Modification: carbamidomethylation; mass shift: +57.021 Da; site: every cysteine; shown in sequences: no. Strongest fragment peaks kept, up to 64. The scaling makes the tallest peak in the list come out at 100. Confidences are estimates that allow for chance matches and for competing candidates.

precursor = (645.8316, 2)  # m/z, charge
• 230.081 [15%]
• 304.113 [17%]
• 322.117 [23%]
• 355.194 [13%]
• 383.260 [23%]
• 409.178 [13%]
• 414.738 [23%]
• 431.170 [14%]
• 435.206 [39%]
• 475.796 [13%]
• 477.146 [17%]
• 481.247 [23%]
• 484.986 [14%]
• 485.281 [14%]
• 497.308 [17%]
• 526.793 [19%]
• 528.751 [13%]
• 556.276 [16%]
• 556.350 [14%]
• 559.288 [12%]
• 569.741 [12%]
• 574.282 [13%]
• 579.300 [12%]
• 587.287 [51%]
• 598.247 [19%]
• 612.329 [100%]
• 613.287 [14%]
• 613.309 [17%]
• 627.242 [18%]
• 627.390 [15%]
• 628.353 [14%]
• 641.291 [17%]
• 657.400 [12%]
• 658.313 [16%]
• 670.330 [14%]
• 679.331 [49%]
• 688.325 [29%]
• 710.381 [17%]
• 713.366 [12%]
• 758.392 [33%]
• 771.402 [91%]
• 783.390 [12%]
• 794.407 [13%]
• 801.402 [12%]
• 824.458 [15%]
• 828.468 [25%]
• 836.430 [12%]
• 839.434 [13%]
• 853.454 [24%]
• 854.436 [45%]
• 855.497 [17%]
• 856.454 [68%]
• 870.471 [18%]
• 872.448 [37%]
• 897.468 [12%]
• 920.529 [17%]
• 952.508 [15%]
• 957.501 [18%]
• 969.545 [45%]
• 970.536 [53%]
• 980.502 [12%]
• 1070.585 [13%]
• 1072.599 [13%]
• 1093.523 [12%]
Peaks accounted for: y4 (435.206), y6 (679.331), b4 (383.260), b5 (497.308), b6 (612.329), b8 (856.454), b9 (969.545), b10 (1070.585), y3-18 (304.113), b8-17 (839.434), b9-17 (952.508)
Top hit: VVAINDPFITSD
Probability: 99%
Modified residues: none | Elemental formula: C58H91N13O20 | Error: -1.3 ppm | Intensity explained: 28% | Cleavages seen: 6 of 11 | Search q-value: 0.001 | Organism: Pichia kluyveri | Measured neutral mass: 1289.649 Da | Order not fixed by the main ion series: V1-I4, P7-F8, S11-D12

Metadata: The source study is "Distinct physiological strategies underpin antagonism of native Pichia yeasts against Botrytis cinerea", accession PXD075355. The study covers Pichia kudriavzevii and Pichia kluyveri. The study examines the physiological strategies by which native Pichia yeasts antagonise the grey mould fungus Botrytis cinerea. Proteomes of Pichia kluyveri and Pichia kudriavzevii grown in mono-culture were profiled by label-free proteomics; only one run per species is deposited here. Conditions of this sample: material: cells from culture; treatment: mono-culture. The protein sample was treated with trypsin for digestion. Which instrument? timsTOF Pro.